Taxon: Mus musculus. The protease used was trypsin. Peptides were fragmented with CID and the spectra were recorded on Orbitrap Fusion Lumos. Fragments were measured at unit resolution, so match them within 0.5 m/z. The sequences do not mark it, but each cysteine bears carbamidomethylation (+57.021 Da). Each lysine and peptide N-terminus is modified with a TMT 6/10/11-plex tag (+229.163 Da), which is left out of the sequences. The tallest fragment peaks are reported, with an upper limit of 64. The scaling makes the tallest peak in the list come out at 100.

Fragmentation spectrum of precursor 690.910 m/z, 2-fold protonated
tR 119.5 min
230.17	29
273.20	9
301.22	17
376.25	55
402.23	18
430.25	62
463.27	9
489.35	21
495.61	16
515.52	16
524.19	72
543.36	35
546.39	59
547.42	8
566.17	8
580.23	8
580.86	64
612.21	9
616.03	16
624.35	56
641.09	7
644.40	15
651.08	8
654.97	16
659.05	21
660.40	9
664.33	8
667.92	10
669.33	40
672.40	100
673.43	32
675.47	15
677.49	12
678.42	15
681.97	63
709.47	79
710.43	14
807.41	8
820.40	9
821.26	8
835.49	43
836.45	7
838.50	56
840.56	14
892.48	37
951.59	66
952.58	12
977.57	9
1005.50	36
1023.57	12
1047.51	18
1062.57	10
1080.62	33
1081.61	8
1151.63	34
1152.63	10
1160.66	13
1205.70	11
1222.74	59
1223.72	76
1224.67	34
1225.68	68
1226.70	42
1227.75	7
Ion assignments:
- y1, 376.25
- y2, 489.35
- y3, 546.39
- y4, 709.47
- y5, 838.50
- y6, 951.59
- y7, 1080.62
- b1, 301.22
- b2, 430.25
- b3, 543.36
- b4, 672.40
- b5, 835.49
- b6, 892.48
- b7, 1005.50
- y5-H2O, 820.40
- y7-H2O, 1062.57
- a1, 273.20
- a2, 402.23
- a4, 644.40
- a5, 807.41
- a7, 977.57
- prec-H2O 2+, 681.97
- y3 isotope, 547.42
- b4 isotope, 673.43
- y4 isotope, 710.43
- b5 isotope, 836.45
- y6 isotope, 952.58
- y7 isotope, 1081.61
Peptide matches:
1) AELEYGLK [99%]
Mods: only the fixed ones; Molecular formula: C58[13C]8H107N11[15N]2O18; Matched intensity: 51%; Backbone bonds with an ion: 7 of 7; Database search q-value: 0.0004; Protein's organism: Mus musculus; Observed mass: 1379.805 Da; Residues whose order the peaks leave open: none